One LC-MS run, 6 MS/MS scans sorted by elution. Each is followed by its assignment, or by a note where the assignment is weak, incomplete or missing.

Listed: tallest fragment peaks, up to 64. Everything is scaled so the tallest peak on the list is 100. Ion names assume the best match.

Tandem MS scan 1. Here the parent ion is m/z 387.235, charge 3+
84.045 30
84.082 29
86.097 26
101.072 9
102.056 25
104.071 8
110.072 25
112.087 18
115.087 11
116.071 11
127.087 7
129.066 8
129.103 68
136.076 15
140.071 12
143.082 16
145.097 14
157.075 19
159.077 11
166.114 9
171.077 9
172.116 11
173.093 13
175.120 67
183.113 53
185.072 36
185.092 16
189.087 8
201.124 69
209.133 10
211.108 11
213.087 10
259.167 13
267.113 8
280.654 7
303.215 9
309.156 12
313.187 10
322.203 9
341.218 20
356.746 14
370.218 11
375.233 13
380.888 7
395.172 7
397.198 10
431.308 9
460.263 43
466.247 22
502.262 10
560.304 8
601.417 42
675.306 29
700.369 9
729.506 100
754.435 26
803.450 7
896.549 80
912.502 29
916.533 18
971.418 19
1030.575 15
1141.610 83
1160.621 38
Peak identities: nothing assigned
First choice: no reliable match

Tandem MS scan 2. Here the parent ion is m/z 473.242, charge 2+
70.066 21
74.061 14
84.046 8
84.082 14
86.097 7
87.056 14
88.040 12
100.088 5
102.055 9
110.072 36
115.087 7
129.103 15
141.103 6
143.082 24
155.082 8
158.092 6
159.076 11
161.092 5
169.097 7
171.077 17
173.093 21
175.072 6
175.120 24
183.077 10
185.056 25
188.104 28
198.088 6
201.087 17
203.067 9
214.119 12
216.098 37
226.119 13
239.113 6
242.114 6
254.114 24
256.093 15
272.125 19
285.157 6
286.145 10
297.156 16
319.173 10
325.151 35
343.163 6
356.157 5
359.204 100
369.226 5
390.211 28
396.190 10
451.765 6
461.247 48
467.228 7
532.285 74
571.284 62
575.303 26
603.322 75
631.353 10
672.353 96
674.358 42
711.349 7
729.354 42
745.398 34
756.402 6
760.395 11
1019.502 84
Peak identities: nothing assigned
First choice: unknown

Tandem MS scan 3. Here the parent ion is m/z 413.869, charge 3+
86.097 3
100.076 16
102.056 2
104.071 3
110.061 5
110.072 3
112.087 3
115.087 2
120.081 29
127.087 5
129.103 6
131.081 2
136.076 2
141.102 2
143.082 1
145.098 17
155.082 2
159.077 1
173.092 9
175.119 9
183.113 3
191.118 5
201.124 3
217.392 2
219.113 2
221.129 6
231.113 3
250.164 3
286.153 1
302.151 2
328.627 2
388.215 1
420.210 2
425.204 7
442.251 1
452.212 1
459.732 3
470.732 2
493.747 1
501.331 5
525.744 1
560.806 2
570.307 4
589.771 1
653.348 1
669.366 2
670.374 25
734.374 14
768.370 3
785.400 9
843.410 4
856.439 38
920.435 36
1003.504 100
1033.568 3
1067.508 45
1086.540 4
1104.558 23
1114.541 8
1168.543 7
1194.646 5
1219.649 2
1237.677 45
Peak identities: 175.119: y1 +R, 734.374: y5, 425.204: y6++ +D, 920.435: y7 +A, 1067.508: y8 +F, 173.092: b2 +AT, 442.251: y3-NH3, 570.307: y4-NH3, 670.374: y5-CH4SO, 785.400: y6-CH4SO, 856.439: y7-CH4SO, 452.212: y7-NH3++, 1003.504: y8-CH4SO, 525.744: y8-NH3++, 1104.558: y9-CH4SO, 155.082: b2-H2O, 302.151: b3-H2O, 145.098: a2, 112.087: R-NH3 immonium, 120.081: F immonium
First choice: ATFADM[Oxidation]QQRR
Confidence in the match: strong, 95%
Calculated monoisotopic mass: 1238.5826 Da
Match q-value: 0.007
Stretches of unproven order: A1-T2, M6-R9

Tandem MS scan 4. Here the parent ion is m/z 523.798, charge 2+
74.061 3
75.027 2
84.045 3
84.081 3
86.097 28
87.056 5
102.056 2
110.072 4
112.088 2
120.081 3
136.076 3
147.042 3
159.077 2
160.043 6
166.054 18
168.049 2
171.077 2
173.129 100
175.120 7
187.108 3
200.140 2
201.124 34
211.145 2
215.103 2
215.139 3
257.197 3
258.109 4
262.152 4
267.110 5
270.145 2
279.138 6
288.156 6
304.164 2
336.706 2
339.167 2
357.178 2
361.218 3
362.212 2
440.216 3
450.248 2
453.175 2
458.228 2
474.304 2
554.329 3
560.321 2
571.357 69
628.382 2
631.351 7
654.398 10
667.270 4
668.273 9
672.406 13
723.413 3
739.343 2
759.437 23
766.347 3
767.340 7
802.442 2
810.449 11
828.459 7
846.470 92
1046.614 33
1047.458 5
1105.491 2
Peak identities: 175.120: y1 +R, 262.152: y2 +S, 361.218: y3 +V, 474.304: y4 +L, 571.357: y5 +P, 672.406: y6 +T, 336.706: y6++, 759.437: y7 +S, 846.470: y8 +S, 201.124: b2 +SL, 288.156: b3 +S, 554.329: y5-NH3, 654.398: y6-H2O, 828.459: y8-H2O, 270.145: b3-H2O, 357.178: b4-H2O, 458.228: b5-H2O, 173.129: a2, 187.108: int(VS), 211.145: int(PL), 74.061: T immonium, 86.097: L/I immonium, 112.088: R-NH3 immonium
First choice: SLSSTPLVSR
Confidence in the match: very strong, 99%
Calculated monoisotopic mass: 1045.5768 Da
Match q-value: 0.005
Stretches of unproven order: S1-L2

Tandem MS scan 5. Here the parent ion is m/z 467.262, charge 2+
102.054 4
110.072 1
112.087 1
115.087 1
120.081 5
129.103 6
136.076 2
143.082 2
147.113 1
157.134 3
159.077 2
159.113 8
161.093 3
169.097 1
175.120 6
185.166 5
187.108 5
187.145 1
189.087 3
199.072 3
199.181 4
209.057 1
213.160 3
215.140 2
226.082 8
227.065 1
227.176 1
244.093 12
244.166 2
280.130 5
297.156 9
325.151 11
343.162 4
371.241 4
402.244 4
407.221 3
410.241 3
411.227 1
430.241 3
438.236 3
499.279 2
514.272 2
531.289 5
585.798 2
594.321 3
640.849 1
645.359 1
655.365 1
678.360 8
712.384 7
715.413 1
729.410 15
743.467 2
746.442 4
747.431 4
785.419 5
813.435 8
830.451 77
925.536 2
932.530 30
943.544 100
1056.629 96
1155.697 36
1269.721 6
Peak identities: nothing assigned
First choice: no confident match

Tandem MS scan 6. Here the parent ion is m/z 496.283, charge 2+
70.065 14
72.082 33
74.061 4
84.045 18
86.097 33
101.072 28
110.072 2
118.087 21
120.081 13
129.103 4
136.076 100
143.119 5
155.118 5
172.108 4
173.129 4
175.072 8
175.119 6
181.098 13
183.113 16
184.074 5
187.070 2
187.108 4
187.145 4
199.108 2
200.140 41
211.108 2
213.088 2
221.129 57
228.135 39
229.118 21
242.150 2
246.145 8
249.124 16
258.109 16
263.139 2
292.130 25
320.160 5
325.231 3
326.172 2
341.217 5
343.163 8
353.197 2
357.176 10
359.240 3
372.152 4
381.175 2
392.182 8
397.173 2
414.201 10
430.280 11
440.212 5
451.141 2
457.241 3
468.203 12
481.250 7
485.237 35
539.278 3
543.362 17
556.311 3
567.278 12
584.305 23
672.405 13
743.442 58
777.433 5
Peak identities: 175.119: y1 +R, 359.240: y3 +AL, 430.280: y4 +A, 543.362: y5 +I, 672.405: y6 +E, 743.442: y7 +A, 249.124: b2 +TF, 320.160: b3 +A, 74.061: a1, 221.129: a2, 84.045: E-H2O immonium, 86.097: L/I immonium, 120.081: F immonium
First choice: TFAEIAALR
Confidence in the match: strong, 90%
Calculated monoisotopic mass: 990.5498 Da
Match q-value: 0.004
Stretches of unproven order: T1-F2, A7-L8
Probable second peptide in the scan: NLDAAVYQV [z=2] - 118.087: y1, 228.135: b2, 246.145: y2, 343.163: b3, 414.201: b4, 485.237: b5, 584.305: b6

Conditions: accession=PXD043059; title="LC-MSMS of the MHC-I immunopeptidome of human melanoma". Sample origin: Homo sapiens. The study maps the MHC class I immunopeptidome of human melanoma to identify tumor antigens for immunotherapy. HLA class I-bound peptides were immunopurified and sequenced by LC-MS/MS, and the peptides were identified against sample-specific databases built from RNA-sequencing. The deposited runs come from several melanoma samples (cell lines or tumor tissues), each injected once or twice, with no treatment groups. Sample conditions: extract: MHC class I immunoprecipitated peptides. The peptides were analyzed without enzymatic digestion. Instrument: orbitrap.